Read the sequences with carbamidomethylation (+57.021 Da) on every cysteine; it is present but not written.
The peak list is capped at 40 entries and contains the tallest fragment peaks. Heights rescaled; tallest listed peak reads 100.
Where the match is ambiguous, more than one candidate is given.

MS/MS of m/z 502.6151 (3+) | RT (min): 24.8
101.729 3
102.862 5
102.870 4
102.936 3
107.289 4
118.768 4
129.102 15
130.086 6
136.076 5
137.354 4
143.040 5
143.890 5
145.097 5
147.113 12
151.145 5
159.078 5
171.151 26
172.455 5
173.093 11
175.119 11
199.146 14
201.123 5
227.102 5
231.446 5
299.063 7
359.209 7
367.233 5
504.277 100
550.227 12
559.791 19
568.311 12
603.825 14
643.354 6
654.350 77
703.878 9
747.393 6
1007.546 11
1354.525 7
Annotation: 175.119 (y1), 359.209 (y3), 1007.546 (y10), 504.277 (y10(2+)), 568.311 (y11(2+)), 603.825 (y12(2+)), 654.350 (y13(2+)), 703.878 (y14(2+)), 199.146 (b2), 559.791 (y11-17(2+)), 171.151 (a2), 145.097 (int(TA-28)), 173.093 (int(TA)), 201.123 (int(VT))
Match: VVTAQPGSGPPRPSR (confidence 99%)
Modified residues: none
Elemental formula: C64H108N22O20
Bond coverage: 7 of 14
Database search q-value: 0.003
Source protein: Monocarboxylate transporter 4 (SLC16A3, O15427)
Protein positions: 201-215
Specificity: one end was not made by the enzyme
Stretches of unproven order: P6-R12, P13-S14

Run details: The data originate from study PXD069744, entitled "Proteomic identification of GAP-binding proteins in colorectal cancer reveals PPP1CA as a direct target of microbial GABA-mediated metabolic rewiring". The origin of the sample is Homo sapiens. Conditions of this sample: strain: RKO; material: cell lysate; health: colorectal cancer; treatment: glyceraldehyde 3-phosphate. Proteolysis was carried out with trypsin. Fragmentation was carried out by HCD, with Orbitrap Fusion Lumos as the instrument.